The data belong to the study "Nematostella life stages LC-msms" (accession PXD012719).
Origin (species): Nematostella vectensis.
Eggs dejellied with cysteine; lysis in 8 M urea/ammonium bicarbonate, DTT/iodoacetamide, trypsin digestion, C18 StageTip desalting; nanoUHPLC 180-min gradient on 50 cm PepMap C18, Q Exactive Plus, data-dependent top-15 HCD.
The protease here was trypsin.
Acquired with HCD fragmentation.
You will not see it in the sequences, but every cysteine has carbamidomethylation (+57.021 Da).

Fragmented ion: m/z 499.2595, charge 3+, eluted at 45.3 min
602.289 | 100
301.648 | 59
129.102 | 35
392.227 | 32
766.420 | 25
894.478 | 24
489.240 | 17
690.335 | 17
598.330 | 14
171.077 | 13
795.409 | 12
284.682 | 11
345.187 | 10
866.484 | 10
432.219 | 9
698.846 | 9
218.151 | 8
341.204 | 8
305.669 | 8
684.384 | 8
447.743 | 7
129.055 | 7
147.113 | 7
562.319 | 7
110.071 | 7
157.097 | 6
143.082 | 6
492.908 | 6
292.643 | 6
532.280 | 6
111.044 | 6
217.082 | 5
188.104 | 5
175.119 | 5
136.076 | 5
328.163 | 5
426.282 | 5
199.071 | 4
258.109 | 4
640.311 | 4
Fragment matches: y1 at 175.119; y3 at 345.187; y4 at 432.219; y5 at 489.240; y6 at 602.289; y6^2 at 301.648; y14^2 at 698.846; b2 at 157.097; b4 at 426.282; b8 at 766.420; b9 at 894.478; b9^2 at 447.743; y3-NH3 at 328.163; y6-H2O^2 at 292.643; y14-NH3^2 at 690.335; a2 at 129.102; a9 at 866.484; int(GP[Oxidation]-CO) at 143.082; int(GP[Oxidation]) at 171.077; int(P[Oxidation]GS) at 258.109
Suggested sequence: VGLRGP[Oxidation]P[Oxidation]GQP[Oxidation]GSP[Oxidation]GR
Certainty: 0.70
Alternative assignments: something unlisted 0.30
Precursor neutral mass: 1494.757 Da